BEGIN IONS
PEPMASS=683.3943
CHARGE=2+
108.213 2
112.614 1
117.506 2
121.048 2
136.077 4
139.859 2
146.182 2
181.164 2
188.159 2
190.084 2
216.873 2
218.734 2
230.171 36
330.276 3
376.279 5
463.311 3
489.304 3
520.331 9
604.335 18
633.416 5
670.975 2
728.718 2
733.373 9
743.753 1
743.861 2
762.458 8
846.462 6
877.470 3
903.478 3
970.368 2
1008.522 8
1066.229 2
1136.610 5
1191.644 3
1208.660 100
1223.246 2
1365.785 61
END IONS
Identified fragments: y1 +K[TMT6plex] = 376.279; y2 +S = 463.311; y3 +G = 520.331; y4 +L = 633.416; y5 +E = 762.458; y6 +D = 877.470; y7 +M = 1008.522; b2 +K[TMT6plex]M = 489.304; b3 +D = 604.335; b4 +E = 733.373; b5 +L = 846.462; b6 +G = 903.478; a1 = 330.276; precursor = 1365.785; tag ion = 230.171
Peptide call: K[TMT6plex]MDELGSK[TMT6plex]
Posterior probability: 0.80
Runners-up: [TMT6plex]-KMDELGSK[TMT6plex] (0.15)
Protein: Claudin-11 (Cldn11, Q60771)
Organism: Mus musculus

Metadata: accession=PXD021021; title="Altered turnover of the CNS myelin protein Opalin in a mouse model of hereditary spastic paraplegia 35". The sample comes from Mus musculus. Myelin purified from brain by sucrose gradient; acetone precipitation, DTT reduction, acrylamide alkylation, trypsin digestion, TMTsixplex labelling, OFFGEL fractionation (12 fractions), StageTip desalting; Easy-nLC C18 60 min gradient, Orbitrap Velos HCD top10. Sample details: material: brain myelin; mixed conditions: wild type and FA2H knockout at 6, 13 and 17 months. Digestion protease: trypsin. Source instrument: LTQ Orbitrap Velos. The software merged each recognised isotope cluster into one peak at charge 1.